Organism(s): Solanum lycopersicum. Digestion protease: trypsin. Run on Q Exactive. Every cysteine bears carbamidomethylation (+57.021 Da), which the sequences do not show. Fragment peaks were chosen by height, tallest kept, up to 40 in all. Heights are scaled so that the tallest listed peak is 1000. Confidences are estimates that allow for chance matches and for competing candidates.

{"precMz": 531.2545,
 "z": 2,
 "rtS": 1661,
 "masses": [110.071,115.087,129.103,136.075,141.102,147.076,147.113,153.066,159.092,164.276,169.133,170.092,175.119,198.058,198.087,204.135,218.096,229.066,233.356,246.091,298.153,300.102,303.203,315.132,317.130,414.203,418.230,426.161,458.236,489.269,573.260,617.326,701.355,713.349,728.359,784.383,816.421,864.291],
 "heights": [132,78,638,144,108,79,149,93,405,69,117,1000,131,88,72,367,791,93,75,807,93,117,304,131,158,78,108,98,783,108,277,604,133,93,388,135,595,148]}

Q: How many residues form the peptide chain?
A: 11 residues.

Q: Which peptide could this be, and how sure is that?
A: NMAQGAADVGK [0.99]

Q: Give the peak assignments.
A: 246.091 -> b2, 218.096 -> a2, 129.103 -> y1-H2O, 617.326 -> y7, 816.421 -> y9, 728.359 -> y8-NH3, 204.135 -> y2, 303.203 -> y3, 317.130 -> b3, 147.113 -> y1, 315.132 -> internal GAAD, 300.102 -> b3-NH3, 418.230 -> y4, 489.269 -> y5, 229.066 -> b2-NH3

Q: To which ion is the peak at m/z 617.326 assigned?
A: The peak at m/z 617.326 comes from y7, that is, the last 7 residues (GAADVGK), charge 1+.

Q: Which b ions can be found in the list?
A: b2 and b3.

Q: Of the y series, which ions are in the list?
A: y1, y2, y3, y4, y5, y7 and y9.

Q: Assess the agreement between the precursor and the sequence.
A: Error -2.5 ppm vs. calculated m/z 531.2558.